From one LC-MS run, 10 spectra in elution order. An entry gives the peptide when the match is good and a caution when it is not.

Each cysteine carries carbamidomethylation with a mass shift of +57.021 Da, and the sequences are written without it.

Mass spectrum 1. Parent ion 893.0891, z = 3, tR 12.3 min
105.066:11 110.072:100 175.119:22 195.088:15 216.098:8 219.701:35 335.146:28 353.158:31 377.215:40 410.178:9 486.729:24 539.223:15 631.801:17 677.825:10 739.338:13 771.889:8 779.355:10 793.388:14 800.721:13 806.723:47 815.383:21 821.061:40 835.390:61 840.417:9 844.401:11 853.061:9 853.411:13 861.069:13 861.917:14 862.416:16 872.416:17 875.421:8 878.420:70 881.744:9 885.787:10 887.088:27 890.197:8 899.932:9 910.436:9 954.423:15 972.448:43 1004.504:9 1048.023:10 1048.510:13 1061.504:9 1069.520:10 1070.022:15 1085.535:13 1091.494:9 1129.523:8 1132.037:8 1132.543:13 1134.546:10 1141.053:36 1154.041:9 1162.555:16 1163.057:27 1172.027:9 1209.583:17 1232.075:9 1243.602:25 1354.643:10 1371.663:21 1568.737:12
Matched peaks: y(1) (175.119), y(3) (377.215), y(8) (835.390), y(9) (972.448), y(9)++ (486.729), y(10) (1085.535), y(12) (1243.602), y(15)++ (793.388), y(16)++ (861.917), y(21)++ (1069.520), y(23)++ (1162.555), y(24)+++ (821.061), b(2) (216.098), b(3) (353.158), b(4) (410.178), b(5) (539.223), b(10) (954.423), b(11) (1091.494), y(13)-H2O (1354.643), y(13)-H2O++ (677.825), y(15)-NH3 (1568.737), y(16)-NH3++ (853.411), y(23)-NH3++ (1154.041), b(3)-H2O (335.146), b(17)-NH3++ (844.401), p-NH3+++ (887.088), int HG (195.088), imm(H) (110.072), y(16)++ 13C (862.416), y(21)++ 13C (1070.022), y(23)++ 13C (1163.057)
Peptide matches: {"SQHGESGSAIHGRQ[+0.9840]GTIHGQTGDTTR via the M+1 peak": "90%"}
PTMs: deamidation on Q14; Protein match: Filaggrin-2 (FLG2, Q5D862); Residues: 2131-2156; Order taken from the database: S1-Q2, S6-I10, G12-Q14, G15-T16, G19-D23

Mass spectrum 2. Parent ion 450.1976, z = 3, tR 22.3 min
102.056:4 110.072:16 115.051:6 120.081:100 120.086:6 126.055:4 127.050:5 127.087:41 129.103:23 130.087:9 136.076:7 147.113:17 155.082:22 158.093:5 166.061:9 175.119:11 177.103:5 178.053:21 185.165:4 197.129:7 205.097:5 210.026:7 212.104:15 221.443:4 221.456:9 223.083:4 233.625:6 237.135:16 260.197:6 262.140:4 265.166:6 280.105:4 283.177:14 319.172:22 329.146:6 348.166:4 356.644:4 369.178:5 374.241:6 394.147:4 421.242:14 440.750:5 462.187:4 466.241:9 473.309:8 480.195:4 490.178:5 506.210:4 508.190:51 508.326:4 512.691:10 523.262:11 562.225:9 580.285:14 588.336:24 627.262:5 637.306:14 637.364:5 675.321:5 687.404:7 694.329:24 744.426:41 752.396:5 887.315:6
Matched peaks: y(1) (175.119), y(3) (319.172), y(4) (466.241), y(4)++ (233.625), y(5) (523.262), y(6) (580.285), y(7) (637.306), y(8) (694.329), b(1) (166.061), b(2) (223.083), b(3) (280.105), b(5) (394.147), b(7) (508.190), b(9)++ (356.644), y(1)-NH3 (158.093), b(7)-H2O (490.178), a(7) (480.195), int GG (115.051), int GF-CO (177.103), int GF (205.097), imm(H) (110.072), imm(F) (120.081)
Peptide matches: {"[+27.9949]-HGGGGGGFGGGGFGSR": "85%"}
PTMs: formylation on the N-terminus; Precursor error: +0.4 ppm; Protein match: Keratin, type II cytoskeletal 2 epidermal (KRT2, P35908); Residues: 46-61; Order taken from the database: G14-S15

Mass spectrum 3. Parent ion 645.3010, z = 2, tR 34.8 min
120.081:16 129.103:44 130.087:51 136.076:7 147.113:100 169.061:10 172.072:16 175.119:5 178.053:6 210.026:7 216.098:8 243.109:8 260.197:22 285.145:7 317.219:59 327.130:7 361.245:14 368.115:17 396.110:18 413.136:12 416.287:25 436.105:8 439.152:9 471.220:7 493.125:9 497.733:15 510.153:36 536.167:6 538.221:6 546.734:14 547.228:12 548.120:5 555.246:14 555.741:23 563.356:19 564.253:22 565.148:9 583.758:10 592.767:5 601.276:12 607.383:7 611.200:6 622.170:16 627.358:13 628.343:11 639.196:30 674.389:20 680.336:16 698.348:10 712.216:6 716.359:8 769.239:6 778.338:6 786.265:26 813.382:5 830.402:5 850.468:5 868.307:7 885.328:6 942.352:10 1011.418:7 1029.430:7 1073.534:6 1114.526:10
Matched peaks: y(1) (147.113), y(2) (260.197), y(3) (361.245), y(5) (607.383), y(7) (850.468), b(2) (216.098), y(1)-H2O (129.103), y(1)-NH3 (130.087), b(5)-H2O (536.167), imm(F) (120.081)
Peptide matches: {"TNAENEFVTIK with an aluminium ion in place of three protons (+23.958 Da) (unlocalised)": "90%"}
Protein match: Keratin, type II cytoskeletal 1 (KRT1, P04264); Residues: 278-288

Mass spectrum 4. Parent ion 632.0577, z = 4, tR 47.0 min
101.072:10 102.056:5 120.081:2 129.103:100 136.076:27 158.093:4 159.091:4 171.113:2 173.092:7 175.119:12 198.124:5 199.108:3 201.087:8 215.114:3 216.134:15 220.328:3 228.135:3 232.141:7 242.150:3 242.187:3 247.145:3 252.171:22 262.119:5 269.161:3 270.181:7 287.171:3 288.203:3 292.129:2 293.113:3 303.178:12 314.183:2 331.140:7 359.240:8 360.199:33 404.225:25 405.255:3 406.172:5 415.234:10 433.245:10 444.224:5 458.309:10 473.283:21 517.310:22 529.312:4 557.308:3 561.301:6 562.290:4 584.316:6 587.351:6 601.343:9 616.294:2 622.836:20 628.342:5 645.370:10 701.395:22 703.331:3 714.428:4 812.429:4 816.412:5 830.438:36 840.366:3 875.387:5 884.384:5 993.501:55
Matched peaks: nothing assigned
Peptide matches: not identified

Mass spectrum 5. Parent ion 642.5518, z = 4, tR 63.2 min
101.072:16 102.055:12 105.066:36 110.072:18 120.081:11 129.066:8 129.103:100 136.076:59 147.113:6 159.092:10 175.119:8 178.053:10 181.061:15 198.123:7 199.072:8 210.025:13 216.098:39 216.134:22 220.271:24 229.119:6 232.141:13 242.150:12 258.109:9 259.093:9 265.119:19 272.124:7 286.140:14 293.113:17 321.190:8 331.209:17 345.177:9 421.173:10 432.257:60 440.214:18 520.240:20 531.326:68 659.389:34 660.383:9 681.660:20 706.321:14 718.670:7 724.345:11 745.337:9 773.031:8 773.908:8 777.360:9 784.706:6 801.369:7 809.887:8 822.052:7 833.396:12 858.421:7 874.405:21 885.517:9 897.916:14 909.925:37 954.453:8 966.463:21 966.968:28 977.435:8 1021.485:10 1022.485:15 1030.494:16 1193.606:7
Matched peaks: y(1) (147.113), y(4) (520.240), y(5) (706.321), y(6) (777.360), y(8) (977.435), y(13)++ (809.887), y(14)++ (874.405), y(15)++ (909.925), y(16)++ (966.463), y(17)++ (1030.494), y(19)+++ (784.706), b(2) (216.098), y(1)-H2O (129.103), y(13)-NH3++ (801.369), y(17)-H2O++ (1021.485), b(2)-NH3 (199.072), int AEA (272.124), int QYE (421.173), imm(Q) (101.072), imm(E) (102.055), imm(F) (120.081), imm(Y) (136.076), imm(W) (159.092), y(16)++ 13C (966.968)
Peptide matches: {"SQYEQLAEQNRKDAEAWFN[-17.0265]EK": "70%"}

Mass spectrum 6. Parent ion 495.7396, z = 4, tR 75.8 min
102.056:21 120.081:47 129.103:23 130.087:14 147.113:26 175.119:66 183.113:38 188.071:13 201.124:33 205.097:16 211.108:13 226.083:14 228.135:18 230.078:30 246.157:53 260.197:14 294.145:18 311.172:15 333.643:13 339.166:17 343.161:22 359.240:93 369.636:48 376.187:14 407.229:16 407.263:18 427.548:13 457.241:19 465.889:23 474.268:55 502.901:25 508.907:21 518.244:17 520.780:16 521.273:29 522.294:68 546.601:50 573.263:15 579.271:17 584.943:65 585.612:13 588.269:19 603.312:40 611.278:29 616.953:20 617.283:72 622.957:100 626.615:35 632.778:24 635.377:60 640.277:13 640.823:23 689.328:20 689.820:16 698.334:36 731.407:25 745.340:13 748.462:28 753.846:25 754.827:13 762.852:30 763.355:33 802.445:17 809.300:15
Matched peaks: nothing assigned
Peptide matches: no confident match

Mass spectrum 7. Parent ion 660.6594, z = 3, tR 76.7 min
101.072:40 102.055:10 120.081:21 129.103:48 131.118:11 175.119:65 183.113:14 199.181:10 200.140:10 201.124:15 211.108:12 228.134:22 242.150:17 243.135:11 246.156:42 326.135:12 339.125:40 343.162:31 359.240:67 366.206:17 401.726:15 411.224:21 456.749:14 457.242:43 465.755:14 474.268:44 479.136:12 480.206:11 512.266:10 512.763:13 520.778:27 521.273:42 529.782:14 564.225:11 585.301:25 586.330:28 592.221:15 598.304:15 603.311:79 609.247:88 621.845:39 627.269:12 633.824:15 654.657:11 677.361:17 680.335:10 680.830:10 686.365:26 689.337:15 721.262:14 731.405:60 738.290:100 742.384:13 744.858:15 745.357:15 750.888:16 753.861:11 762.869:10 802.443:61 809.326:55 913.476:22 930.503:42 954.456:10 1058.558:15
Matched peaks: y(1) (175.119), y(2) (246.156), y(3) (359.240), y(4) (474.268), y(5) (603.311), y(6) (731.405), y(6)++ (366.206), y(7) (802.443), y(7)++ (401.726), y(8) (930.503), y(8)++ (465.755), y(9) (1058.558), y(9)++ (529.782), y(10)++ (586.330), y(11)++ (621.845), y(12)++ (686.365), y(13)++ (762.869), b(2) (228.134), b(3) (343.162), b(5) (609.247), b(6) (738.290), b(7) (809.326), b(12)++ (689.337), b(13)++ (753.861), y(4)-NH3 (457.242), y(5)-H2O (585.301), y(8)-NH3 (913.476), y(8)-H2O++ (456.749), y(9)-H2O++ (520.778), y(9)-NH3++ (521.273), y(12)-H2O++ (677.361), b(2)-NH3 (211.108), b(3)-NH3 (326.135), b(5)-NH3 (592.221), b(6)-NH3 (721.262), b(12)-H2O++ (680.335), a(2) (200.140), p-H2O+++ (654.657), int LQ (242.150), imm(Q) (101.072), imm(E) (102.055), b(12)-H2O++ 13C (680.830)
Peptide matches: {"LNDLEEALQQAKEDLAR with an aluminium ion in place of three protons (+23.958 Da); the site is not settled": "90%"}
Protein match: Keratin, type II cytoskeletal 2 epidermal (KRT2, P35908); Residues: 442-458

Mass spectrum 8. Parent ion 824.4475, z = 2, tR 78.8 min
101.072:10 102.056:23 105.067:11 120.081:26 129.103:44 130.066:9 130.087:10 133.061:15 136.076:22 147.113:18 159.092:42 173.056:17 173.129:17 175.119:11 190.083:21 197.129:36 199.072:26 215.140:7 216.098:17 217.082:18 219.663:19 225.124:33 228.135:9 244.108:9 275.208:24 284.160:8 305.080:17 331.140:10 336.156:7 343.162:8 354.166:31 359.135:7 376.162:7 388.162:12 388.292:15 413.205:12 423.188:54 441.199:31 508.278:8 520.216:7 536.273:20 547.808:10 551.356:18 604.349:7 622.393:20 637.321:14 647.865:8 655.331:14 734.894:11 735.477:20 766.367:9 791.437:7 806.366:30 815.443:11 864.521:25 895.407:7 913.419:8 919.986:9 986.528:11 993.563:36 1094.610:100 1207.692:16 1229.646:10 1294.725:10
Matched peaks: y(1) (147.113), y(2) (275.208), y(3) (388.292), y(4) (551.356), y(5) (622.393), y(6) (735.477), y(7) (864.521), y(8) (993.563), b(8) (913.419), y(1)-H2O (129.103), y(1)-NH3 (130.087), b(2)-NH3 (225.124), b(3)-NH3 (354.166), b(7)-H2O (766.367), a(1) (101.072), p-H2O++ (815.443), imm(E) (102.056), imm(Y) (136.076)
Peptide matches: {"QIEGLNEELAYLKK": "90%"}
PTMs: none; Precursor error: -4.5 ppm; Protein match: Keratin, type I cytoskeletal 15 (KRT15, P19012); Residues: 229-242; Cleavage: one end was not made by the enzyme; Order taken from the database: Q1-N6

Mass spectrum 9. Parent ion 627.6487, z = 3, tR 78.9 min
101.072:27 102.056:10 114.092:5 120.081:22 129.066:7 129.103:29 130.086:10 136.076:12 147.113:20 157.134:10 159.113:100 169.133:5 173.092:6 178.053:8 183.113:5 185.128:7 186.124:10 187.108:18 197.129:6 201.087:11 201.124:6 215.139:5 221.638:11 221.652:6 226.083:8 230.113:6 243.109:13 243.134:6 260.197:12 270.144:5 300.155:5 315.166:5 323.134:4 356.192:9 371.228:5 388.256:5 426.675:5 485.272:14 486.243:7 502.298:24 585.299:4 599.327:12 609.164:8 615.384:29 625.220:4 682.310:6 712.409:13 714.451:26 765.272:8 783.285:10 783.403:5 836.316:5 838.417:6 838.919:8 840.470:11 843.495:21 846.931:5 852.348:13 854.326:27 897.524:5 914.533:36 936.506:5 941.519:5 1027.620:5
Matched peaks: y(1) (147.113), y(2) (260.197), y(3) (388.256), y(4) (502.298), y(5) (615.384), y(6) (714.451), y(7) (843.495), y(8) (914.533), y(9) (1027.620), b(2) (187.108), b(3) (315.166), b(7) (783.285), b(8) (854.326), y(1)-H2O (129.103), y(1)-NH3 (130.086), y(3)-NH3 (371.228), y(4)-NH3 (485.272), y(15)-H2O++ (838.919), b(7)-H2O (765.272), b(8)-H2O (836.316), a(2) (159.113), int AI-CO (157.134), int AE-CO (173.092), int AI (185.128), int AE (201.087), int QN (243.109), int AEV (300.155), int LNQ (356.192), imm(Q) (101.072), imm(E) (102.056)
Peptide matches: {"SVQNDSQAIAEVLNQLK plus an aluminium ion in place of three protons (+23.958 Da), site not determined": "90%"}
Protein match: Desmoplakin (DSP, P15924); Residues: 711-727

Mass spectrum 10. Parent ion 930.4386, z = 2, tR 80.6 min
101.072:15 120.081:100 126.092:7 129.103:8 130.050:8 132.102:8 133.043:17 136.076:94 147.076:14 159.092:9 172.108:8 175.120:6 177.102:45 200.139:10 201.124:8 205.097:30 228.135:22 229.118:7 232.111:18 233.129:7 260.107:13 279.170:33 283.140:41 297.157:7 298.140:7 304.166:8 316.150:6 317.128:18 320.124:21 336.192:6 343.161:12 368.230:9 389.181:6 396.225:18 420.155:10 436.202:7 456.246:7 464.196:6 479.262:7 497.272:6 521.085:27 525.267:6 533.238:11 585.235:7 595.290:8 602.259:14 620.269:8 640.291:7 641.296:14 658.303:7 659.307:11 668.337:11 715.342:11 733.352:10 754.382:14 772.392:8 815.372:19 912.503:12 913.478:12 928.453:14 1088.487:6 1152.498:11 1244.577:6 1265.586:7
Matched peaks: y(1) (132.102), y(2) (279.170), y(3) (336.192), y(5) (595.290), b(6) (620.269), b(7) (733.352), b(11) (1152.498), b(12) (1265.586), b(3)-H2O (320.124), b(6)-H2O (602.259), b(7)-H2O (715.342), a(2) (147.076), int PGQ (283.140), int VGF (304.166), int CVG (317.128), int PGQI (396.225), int TGNM[+15.9949] (420.155), int CVGF (464.196), int PGQIT (497.272), imm(Q) (101.072), imm(F) (120.081), imm(C(cam)) (133.043), imm(Y) (136.076)
Peptide matches: {"SSYPGQITGNM[+15.9949]ICVGFL": "90%"}
PTMs: oxidation on M11; Precursor error: +1.8 ppm; Protein match: Trypsin (P00761); Residues: 158-174; Cleavage: one end was not made by the enzyme; Order taken from the database: S1-Q6, T8-M11, C13-V14

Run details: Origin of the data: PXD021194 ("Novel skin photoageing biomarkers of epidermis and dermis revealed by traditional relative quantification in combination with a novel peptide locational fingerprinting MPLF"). The sample was obtained from Homo sapiens. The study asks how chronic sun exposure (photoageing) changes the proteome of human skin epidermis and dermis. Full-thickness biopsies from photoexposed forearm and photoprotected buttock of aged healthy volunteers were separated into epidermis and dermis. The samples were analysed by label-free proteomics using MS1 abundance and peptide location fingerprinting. The sample: material: skin epidermis. Cleavage enzyme: trypsin. The instrument was Q Exactive, and the fragmentation method was HCD.